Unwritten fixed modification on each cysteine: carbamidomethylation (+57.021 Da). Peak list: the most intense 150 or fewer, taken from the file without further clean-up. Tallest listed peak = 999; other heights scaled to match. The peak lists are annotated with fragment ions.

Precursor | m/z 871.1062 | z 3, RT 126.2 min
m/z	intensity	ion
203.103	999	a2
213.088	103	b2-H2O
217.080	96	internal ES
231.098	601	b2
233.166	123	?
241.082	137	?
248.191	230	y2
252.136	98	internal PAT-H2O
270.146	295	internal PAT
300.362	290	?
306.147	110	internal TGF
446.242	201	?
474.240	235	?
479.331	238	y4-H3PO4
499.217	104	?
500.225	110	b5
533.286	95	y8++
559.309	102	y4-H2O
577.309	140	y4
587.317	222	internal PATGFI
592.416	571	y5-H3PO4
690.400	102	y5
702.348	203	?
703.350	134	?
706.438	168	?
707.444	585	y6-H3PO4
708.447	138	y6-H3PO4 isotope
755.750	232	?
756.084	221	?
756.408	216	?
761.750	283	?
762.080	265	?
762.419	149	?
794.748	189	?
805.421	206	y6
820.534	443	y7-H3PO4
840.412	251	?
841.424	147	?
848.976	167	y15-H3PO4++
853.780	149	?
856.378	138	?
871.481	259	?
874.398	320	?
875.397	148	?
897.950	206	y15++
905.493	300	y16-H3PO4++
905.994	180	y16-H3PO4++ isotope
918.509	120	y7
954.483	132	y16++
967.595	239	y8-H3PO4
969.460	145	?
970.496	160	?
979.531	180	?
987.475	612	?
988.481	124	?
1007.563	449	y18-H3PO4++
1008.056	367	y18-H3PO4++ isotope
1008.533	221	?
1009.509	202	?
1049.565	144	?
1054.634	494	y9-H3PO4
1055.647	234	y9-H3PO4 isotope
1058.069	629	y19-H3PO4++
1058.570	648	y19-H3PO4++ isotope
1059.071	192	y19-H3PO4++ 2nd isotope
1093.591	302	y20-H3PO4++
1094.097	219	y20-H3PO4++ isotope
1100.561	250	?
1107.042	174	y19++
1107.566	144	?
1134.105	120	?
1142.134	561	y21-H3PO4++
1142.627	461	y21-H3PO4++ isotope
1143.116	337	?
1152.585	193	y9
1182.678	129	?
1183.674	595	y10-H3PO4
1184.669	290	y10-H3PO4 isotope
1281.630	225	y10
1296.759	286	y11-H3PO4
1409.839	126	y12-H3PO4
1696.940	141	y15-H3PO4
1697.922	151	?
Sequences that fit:
- TEPATGFIDGDLIESFLDIS[Phospho]R[Label:13C(6)]PK[Label:2H(4)] (confidence 99%)
PTMs: phosphorylation on S20, a heavy SILAC label on R21 and a SILAC label on K23; Elemental formula: C107[13C]6H174[2H]4N27O41P; Monoisotopic mass: 2610.2864 Da; Share of listed intensity explained: 64%; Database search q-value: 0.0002; From protein: DNA damage-binding protein 1 (DDB1, Q16531); Organism: Homo sapiens; Observed mass: 2610.297 Da; Stretches of unproven order: T1-E2, P3-A4, G6-F7, D9-I13, S20-R21, P22-K23

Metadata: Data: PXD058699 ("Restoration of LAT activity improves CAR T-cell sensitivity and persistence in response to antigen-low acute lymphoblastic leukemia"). The biological source of the sample is Homo sapiens. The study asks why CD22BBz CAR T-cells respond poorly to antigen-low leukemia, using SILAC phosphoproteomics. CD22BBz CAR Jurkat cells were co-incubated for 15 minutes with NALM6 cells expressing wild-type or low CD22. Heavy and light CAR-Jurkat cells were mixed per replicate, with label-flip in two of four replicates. The digest was prepared with trypsin. Instrument: Q Exactive HF-X; fragmentation: HCD.